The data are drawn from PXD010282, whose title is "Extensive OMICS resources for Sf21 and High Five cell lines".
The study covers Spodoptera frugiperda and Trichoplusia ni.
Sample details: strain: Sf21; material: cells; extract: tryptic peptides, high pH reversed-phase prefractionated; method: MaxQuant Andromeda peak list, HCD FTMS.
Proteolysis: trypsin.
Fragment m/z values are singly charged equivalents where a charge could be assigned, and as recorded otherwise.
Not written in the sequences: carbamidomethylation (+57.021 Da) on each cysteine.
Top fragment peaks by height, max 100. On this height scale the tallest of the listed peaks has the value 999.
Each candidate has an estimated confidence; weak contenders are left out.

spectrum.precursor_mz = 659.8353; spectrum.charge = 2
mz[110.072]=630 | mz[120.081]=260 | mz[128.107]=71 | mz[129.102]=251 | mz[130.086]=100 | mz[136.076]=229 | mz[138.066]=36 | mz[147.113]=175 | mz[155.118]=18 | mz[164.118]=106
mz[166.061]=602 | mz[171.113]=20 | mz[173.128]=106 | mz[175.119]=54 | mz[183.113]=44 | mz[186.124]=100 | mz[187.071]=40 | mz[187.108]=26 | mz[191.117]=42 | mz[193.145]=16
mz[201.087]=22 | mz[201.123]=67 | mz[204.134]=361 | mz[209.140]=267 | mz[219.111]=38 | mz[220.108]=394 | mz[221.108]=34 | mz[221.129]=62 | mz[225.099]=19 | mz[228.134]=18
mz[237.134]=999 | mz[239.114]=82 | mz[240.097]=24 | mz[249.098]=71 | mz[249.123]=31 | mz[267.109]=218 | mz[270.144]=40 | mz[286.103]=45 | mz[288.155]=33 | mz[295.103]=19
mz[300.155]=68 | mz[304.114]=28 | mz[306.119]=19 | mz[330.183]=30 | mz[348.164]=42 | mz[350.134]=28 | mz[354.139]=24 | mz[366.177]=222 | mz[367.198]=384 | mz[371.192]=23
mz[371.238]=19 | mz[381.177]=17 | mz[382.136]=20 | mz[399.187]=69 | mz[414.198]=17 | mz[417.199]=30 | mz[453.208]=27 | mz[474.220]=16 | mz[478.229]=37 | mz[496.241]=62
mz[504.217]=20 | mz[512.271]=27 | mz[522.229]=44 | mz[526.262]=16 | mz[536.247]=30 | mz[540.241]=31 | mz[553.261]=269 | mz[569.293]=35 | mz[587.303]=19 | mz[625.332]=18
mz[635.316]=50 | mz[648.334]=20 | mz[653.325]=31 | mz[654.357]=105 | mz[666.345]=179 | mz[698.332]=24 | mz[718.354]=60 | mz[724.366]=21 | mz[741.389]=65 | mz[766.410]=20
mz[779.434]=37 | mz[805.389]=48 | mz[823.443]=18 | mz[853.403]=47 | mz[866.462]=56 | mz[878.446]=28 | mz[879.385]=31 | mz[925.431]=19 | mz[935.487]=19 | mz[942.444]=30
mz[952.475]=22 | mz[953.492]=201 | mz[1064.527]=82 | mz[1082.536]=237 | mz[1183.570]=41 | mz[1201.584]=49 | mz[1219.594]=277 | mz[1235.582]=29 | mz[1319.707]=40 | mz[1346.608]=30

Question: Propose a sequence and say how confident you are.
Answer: VHESSILGEYGK
Confidence: firm, 99%

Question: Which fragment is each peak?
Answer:
ion	m/z
y1	147.113
y2	204.134
y3	367.198
y4	496.241
y5	553.261
y6	666.345
y7	779.434
y8	866.462
y9	953.492
y10	1082.536
y11	1219.594
b2	237.134
b3	366.177
b4	453.208
b5	540.241
b6	653.325
b7	766.410
b9	952.475
y1-H2O	129.102
y1-NH3	130.086
y2-H2O	186.124
y2-NH3	187.108
y4-H2O	478.229
y6-H2O	648.334
y9-H2O	935.487
y10-H2O	1064.527
y11-H2O	1201.584
b3-H2O	348.164
b5-H2O	522.229
b6-H2O	635.316
a2	209.140
a6	625.332
int(LG)	171.113
int(SI-CO)	173.128
int(SI-H2O)	183.113
int(GE)	187.071
int(SI)	201.123
int(HE-CO)	239.114
int(HE-H2O)	249.098
int(HE)	267.109
int(SSI-H2O)	270.144
int(ESS-H2O)	286.103
int(SSI)	288.155
int(LGE)	300.155
int(ESS)	304.114
int(GEY)	350.134
int(HES)	354.139
int(ESSI)	417.199
immonium H	110.072
immonium Y	136.076

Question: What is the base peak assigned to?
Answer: m/z 237.134 corresponds to b2, i.e. the first 2 residues (VH), charge 1+.

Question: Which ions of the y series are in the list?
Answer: y1, y2, y3, y4, y5, y6, y7, y8, y9, y10 and y11.

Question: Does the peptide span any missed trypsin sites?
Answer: No, none.

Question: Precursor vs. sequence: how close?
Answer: Calculation gives m/z 659.8355, hence an error of -0.3 ppm.